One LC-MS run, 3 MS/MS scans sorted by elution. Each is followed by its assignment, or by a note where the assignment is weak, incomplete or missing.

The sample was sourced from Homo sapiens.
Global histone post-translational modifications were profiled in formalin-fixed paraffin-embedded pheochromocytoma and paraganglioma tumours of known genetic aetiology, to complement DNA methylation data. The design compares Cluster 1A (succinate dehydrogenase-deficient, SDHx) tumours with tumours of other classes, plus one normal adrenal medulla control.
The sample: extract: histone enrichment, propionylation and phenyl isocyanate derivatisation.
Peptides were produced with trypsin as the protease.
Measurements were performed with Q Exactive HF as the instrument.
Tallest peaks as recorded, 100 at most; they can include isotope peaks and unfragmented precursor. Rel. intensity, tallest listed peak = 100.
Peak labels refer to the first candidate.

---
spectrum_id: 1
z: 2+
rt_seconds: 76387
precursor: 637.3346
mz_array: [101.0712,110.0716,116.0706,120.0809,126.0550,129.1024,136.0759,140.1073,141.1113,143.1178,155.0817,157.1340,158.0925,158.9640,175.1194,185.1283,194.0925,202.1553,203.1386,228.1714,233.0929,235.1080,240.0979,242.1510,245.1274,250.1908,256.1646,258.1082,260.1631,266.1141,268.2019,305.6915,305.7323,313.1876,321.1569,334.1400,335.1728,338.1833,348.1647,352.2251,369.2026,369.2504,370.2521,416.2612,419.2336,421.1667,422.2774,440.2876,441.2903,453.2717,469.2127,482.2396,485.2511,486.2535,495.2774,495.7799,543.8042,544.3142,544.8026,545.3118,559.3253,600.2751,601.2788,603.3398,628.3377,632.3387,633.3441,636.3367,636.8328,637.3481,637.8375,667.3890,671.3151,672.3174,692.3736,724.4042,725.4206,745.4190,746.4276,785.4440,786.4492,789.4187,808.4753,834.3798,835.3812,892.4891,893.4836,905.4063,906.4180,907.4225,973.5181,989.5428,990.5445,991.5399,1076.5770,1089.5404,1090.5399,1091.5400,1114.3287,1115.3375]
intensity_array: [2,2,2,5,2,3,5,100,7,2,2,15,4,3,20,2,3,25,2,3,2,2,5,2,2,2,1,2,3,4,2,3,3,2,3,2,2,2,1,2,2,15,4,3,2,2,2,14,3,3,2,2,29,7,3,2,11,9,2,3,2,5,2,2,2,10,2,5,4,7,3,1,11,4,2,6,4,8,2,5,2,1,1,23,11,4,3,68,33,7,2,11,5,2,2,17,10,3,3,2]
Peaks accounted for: [(175.12, "y1 +R"), (338.18, "y2 +Y"), (485.25, "y3 +F"), (600.28, "y4 +D"), (671.32, "y5 +A"), (834.38, "y6 +Y"), (1089.54, "y8 +K(prop)A"), (369.25, "b2 +K(prop)K(prop)"), (440.29, "b3 +A"), (789.42, "b6 +YAD"), (158.09, "y1-NH3"), (321.16, "y2-NH3"), (352.23, "b2-NH3"), (422.28, "b3-H2O"), (157.13, "a1"), (228.17, "internal-K(prop)A-CO"), (235.11, "internal-AY"), (256.16, "internal-K(prop)A"), (334.14, "internal-ADF"), (120.08, "imm(F)"), (136.08, "imm(Y)"), (370.25, "b2 isotope"), (441.29, "b3 isotope"), (486.25, "y3 isotope"), (601.28, "y4 isotope"), (672.32, "y5 isotope"), (835.38, "y6 isotope"), (1090.54, "y8 isotope"), (1091.54, "y8 2nd isotope")]
Candidates, best first:
- K(prop)K(prop)AYADFYR (prob. 0.75)
- (prop)-KK(prop)AYADFYR (prob. 0.10)
Protein's organism: Homo sapiens; Neutral mass: 1272.655 Da

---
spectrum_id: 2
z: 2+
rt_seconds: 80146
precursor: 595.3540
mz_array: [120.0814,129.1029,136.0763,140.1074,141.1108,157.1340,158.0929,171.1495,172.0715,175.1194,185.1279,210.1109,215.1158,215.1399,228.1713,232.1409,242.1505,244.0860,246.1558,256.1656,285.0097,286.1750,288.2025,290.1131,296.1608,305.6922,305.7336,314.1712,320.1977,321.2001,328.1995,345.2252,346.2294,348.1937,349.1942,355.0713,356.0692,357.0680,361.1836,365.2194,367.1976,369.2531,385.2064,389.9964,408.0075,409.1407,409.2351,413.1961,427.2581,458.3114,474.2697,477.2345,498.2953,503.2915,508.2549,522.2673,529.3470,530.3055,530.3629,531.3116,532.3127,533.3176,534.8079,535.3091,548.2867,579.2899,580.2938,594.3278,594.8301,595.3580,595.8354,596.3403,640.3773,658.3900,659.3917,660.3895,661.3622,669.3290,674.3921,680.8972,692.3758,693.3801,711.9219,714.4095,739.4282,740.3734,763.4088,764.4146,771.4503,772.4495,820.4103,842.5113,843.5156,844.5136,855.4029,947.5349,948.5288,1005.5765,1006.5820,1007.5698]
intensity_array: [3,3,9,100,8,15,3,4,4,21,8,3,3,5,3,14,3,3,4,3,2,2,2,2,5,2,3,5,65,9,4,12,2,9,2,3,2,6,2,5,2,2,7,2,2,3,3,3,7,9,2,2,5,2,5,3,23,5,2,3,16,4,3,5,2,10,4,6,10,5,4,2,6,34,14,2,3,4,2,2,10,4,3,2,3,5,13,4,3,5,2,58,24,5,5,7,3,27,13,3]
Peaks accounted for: [(175.12, "y1 +R"), (232.14, "y2 +G"), (345.23, "y3 +L"), (458.31, "y4 +L"), (529.35, "y5 +A"), (658.39, "y6 +E"), (842.51, "y7 +K(prop)"), (1005.58, "y8 +Y"), (503.29, "y8^2+"), (348.19, "b2 +K(prop)Y"), (532.31, "b3 +K(prop)"), (661.36, "b4 +E"), (158.09, "y1-NH3"), (215.12, "y2-NH3"), (328.20, "y3-NH3"), (640.38, "y6-H2O"), (157.13, "a1"), (320.20, "a2"), (185.13, "internal-AL"), (286.18, "internal-K(prop)E-CO"), (296.16, "internal-K(prop)E-H2O"), (314.17, "internal-K(prop)E"), (367.20, "internal-K(prop)EA-H2O"), (385.21, "internal-K(prop)EA"), (427.26, "internal-EALL"), (477.23, "internal-YK(prop)E"), (498.30, "internal-K(prop)EAL"), (136.08, "imm(Y)"), (321.20, "a2 isotope"), (346.23, "y3 isotope"), (349.19, "b2 isotope"), (533.32, "b3 isotope"), (659.39, "y6 isotope"), (660.39, "y6 2nd isotope"), (843.52, "y7 isotope"), (844.51, "y7 2nd isotope"), (1006.58, "y8 isotope")]
Candidates, best first:
- K(prop)YK(prop)EALLGR (prob. 0.80)
- (prop)-KYK(prop)EALLGR (prob. 0.05)
Protein's organism: Homo sapiens; Neutral mass: 1188.693 Da

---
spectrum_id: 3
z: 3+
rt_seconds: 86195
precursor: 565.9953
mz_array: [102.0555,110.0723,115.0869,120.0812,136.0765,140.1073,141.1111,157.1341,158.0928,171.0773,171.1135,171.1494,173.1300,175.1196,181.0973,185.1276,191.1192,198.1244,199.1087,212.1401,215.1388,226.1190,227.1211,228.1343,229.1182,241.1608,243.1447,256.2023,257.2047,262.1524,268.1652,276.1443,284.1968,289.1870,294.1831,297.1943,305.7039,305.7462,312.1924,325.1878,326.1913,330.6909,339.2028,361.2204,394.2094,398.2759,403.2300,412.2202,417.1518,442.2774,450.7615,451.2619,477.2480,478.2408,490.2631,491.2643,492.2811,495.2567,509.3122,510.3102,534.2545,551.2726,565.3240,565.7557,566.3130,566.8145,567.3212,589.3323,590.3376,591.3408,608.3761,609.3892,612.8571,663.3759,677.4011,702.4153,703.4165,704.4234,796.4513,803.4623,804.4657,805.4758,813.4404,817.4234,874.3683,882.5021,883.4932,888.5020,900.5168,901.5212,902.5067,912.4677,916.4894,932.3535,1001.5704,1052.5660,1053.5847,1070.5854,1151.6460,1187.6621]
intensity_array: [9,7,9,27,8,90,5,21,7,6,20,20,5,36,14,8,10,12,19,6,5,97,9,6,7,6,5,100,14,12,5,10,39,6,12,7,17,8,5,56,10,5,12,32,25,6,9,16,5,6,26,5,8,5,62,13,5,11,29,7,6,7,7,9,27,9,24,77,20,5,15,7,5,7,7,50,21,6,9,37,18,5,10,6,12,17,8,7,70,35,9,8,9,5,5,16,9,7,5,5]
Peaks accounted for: [(175.12, "y1 +R"), (262.15, "y2 +S"), (361.22, "y3 +V"), (490.26, "y4 +E"), (589.33, "y5 +V"), (702.42, "y6 +L"), (803.46, "y7 +T"), (900.52, "y8 +P"), (450.76, "y8^2+"), (1001.57, "y9 +T"), (1187.66, "y11 +VS"), (284.20, "b2 +K(prop)V"), (509.31, "b4 +PQ"), (608.38, "b5 +V"), (796.45, "b7 +ST"), (158.09, "y1-NH3"), (882.50, "y8-H2O"), (883.49, "y8-NH3"), (1070.59, "y10-H2O"), (492.28, "b4-NH3"), (677.40, "b6-H2O"), (339.20, "b6-H2O^2+"), (157.13, "a1"), (256.20, "a2"), (171.11, "internal-TP-CO"), (181.10, "internal-TP-H2O"), (198.12, "internal-PQ-CO"), (199.11, "internal-TP"), (215.14, "internal-TL"), (226.12, "internal-PQ"), (228.13, "internal-QV"), (229.12, "internal-VE"), (294.18, "internal-PTL-H2O"), (312.19, "internal-PTL"), (325.19, "internal-VPQ"), (412.22, "internal-PQVS"), (102.06, "imm(E)"), (227.12, "internal-PQ isotope"), (257.20, "a2 isotope"), (326.19, "internal-VPQ isotope"), (451.26, "y8^2+ isotope"), (491.26, "y4 isotope"), (590.34, "y5 isotope"), (591.34, "y5 2nd isotope"), (703.42, "y6 isotope"), (704.42, "y6 2nd isotope"), (804.47, "y7 isotope"), (805.48, "y7 2nd isotope"), (901.52, "y8 isotope")]
Candidates, best first:
- K(prop)VPQVSTPTLVEVSR (prob. 0.55)
- (prop)-KVPQVSTPTLVEVSR (prob. 0.35)
Neutral mass: 1694.964 Da